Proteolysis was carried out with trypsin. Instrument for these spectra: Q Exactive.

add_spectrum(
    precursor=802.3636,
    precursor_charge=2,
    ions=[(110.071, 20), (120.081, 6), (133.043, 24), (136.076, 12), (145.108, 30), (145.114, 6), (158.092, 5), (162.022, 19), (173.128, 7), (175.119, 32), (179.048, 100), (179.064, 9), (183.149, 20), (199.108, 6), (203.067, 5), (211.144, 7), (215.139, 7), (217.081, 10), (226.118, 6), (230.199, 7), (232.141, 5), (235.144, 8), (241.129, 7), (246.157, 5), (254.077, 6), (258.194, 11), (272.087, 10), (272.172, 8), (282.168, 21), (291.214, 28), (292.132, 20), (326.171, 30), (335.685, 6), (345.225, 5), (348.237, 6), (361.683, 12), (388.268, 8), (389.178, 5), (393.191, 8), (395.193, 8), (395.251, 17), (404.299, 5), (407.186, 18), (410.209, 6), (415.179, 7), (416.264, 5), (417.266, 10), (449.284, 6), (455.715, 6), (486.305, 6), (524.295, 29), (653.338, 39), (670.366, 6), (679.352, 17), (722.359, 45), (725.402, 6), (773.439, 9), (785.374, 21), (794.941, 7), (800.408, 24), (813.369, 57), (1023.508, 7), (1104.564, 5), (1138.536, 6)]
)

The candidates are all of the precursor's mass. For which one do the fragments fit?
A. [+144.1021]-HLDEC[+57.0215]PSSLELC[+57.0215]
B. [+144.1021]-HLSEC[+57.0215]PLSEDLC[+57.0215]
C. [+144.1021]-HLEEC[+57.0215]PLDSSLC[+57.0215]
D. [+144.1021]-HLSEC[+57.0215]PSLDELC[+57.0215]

C. Totals of matched b and y ions: 4 for A, 4 for B, 10 for C and 4 for D.

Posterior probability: 99%
Ion assignments: 110.071 Imm-H; 133.043 Imm-C(cam); 145.108 cleaved tag; 179.048 y1; 282.168 b1; 292.132 y2; 326.171 internal PLD; 395.251 b2; 455.715 b6(2+); 524.295 b3; 653.338 b4; 785.374 a5; 813.369 b5; 1023.508 b7; 1138.536 b8